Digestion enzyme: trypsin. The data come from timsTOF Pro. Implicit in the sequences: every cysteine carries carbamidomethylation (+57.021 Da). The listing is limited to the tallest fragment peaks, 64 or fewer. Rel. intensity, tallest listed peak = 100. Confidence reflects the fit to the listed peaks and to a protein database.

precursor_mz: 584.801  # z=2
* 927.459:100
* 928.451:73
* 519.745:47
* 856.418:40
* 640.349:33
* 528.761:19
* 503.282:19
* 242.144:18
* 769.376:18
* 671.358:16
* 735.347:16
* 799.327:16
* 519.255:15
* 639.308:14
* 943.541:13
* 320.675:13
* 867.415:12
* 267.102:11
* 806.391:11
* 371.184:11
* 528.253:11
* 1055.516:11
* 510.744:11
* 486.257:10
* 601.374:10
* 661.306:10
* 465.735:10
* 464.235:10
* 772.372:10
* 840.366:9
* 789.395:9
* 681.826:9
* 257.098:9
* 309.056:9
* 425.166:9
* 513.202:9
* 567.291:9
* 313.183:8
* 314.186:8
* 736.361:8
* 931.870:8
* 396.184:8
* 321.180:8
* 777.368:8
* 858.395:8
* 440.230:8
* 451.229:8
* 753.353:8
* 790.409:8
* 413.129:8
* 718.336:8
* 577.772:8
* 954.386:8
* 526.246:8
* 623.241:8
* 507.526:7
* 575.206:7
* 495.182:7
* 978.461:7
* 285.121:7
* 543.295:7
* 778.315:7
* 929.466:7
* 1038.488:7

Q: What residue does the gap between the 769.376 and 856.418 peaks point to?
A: The observed gap, 87.042, agrees with the residue mass of serine (S), 87.032.

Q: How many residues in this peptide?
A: Number of residues: 10.

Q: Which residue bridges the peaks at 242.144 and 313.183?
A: The separation is 71.039, consistent with alanine (A) at residue mass 71.037.

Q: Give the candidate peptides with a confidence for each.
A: IQASEHSLQR
ID confidence: very high

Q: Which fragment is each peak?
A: 242.144 b2 | 313.183 b3 | 320.675 y5 2+ | 464.235 y8 2+ | 486.257 y4-NH3 | 503.282 y4 | 519.255 y9-H2O 2+ | 519.745 y9-NH3 2+ | 528.253 y9 2+ | 640.349 y5 | 735.347 b7-H2O | 753.353 b7 | 769.376 y6 | 856.418 y7 | 927.459 y8 | 1038.488 y9-NH3 | 1055.516 y9